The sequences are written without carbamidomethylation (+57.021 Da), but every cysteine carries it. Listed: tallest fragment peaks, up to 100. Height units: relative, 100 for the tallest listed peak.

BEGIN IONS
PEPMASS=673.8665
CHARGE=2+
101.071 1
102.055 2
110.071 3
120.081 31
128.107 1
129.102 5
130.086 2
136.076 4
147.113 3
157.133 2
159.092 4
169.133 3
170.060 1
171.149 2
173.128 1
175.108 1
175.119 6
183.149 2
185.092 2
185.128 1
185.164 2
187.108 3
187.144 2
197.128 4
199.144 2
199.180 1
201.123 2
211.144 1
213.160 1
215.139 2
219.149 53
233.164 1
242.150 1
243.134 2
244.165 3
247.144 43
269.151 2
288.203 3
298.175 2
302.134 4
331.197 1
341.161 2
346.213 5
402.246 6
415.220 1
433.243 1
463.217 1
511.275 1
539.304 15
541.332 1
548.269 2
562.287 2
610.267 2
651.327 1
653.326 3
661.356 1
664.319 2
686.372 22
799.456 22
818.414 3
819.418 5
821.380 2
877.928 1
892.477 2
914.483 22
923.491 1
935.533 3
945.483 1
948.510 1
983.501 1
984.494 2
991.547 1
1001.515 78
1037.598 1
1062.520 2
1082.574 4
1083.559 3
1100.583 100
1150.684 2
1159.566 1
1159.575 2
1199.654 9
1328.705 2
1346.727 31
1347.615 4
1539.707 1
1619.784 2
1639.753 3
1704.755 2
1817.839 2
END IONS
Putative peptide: FVVSDLFHNLR - 99%
Mass error: +3.1 ppm
Observed mass: 1345.718 Da
Order not shown by the fragments: none
What each peak is: 175.119 [y1] | 288.203 [y2] | 402.246 [y3] | 539.304 [y4] | 686.372 [y5] | 799.456 [y6] | 914.483 [y7] | 1001.515 [y8] | 1100.583 [y9] | 1199.654 [y10] | 247.144 [b2] | 346.213 [b3] | 433.243 [b4] | 548.269 [b5] | 661.356 [b6] | 945.483 [b8] | 983.501 [y8-18] | 984.494 [y8-17] | 1082.574 [y9-18] | 1083.559 [y9-17] | 219.149 [a2] | 1346.727 [precursor] | 171.149 [internal VV-28] | 187.108 [internal VS] | 199.144 [internal VV] | 302.134 [internal VSD] | 415.220 [internal VSDL] | 463.217 [internal SDLF] | 110.071 [Imm-H] | 120.081 [Imm-F]

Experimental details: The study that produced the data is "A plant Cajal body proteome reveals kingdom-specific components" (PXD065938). Species of origin: Nicotiana benthamiana. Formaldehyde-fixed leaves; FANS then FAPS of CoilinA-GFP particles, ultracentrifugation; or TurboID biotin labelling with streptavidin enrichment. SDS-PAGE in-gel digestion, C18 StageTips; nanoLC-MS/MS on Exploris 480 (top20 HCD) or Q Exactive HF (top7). Experimental condition: material: leaf nuclear fractions and isolated Cajal bodies; extract: fluorescence-activated sorted nuclei and particles, crosslink reversed; method: label-free, Orbitrap Exploris 480, top20 HCD; pooled peak list. Protein digestion was performed with trypsin. Processing: isotope clusters collapsed and converted to charge 1; other peaks left as measured.